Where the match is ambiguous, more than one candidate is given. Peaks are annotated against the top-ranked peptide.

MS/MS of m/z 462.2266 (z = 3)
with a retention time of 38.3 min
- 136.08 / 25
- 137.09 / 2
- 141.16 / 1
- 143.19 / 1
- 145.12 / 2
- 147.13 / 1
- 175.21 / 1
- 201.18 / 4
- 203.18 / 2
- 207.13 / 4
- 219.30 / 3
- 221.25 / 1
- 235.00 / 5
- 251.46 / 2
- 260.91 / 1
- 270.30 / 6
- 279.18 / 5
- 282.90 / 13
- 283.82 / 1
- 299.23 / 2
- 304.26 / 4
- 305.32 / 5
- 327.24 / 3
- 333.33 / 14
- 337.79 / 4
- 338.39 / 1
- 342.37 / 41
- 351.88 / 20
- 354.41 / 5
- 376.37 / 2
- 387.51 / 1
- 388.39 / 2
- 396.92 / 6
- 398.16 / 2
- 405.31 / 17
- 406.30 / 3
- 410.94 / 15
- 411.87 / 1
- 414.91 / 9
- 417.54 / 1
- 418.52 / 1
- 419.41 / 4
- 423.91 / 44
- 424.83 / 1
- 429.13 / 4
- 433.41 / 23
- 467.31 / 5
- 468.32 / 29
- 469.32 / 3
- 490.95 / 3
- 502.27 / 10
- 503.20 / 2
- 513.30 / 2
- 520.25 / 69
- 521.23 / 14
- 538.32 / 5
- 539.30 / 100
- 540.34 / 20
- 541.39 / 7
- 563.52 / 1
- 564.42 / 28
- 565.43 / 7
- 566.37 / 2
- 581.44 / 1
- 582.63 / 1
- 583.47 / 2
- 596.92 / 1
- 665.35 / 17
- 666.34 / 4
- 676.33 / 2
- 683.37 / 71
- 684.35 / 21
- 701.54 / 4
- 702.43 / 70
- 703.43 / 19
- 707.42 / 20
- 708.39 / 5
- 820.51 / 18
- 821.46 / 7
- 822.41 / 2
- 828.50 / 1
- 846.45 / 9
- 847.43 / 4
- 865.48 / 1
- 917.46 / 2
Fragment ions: 304.26 [y2] | 405.31 [y3] | 520.25 [y4] | 683.37 [y5] | 342.37 [y5(2+)] | 846.45 [y6] | 423.91 [y6(2+)] | 917.46 [y7] | 468.32 [b1] | 539.30 [b2] | 702.43 [b3] | 351.88 [b3(2+)] | 433.41 [b4(2+)] | 490.95 [b5(2+)] | 502.27 [y4-H2O] | 665.35 [y5-H2O] | 333.33 [y5-H2O(2+)] | 414.91 [y6-H2O(2+)] | 136.08 [Imm-Y] | 406.30 [y3+i] | 469.32 [b1+i] | 503.20 [y4-H2O+i] | 521.23 [y4+i] | 540.34 [b2+i] | 684.35 [y5+i] | 703.43 [b3+i]
Putative IDs: {"[iTRAQ8plex]-YAYYDTER": "99%"}
Modifications: an iTRAQ 8-plex tag on the N-terminus
Error: -2.4 ppm
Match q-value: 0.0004
Measured neutral mass: 1383.658 Da
Order taken from the database: E7-R8

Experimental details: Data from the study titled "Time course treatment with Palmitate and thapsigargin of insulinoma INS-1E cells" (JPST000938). The specimen is from Rattus rattus. Sample details: material: INS-1E insulinoma cells; strain: INS-1E. Protease for the digest: trypsin. Fragmentation was carried out by CID, with LTQ Orbitrap Velos as the instrument. Fragment tolerance: 0.5 m/z.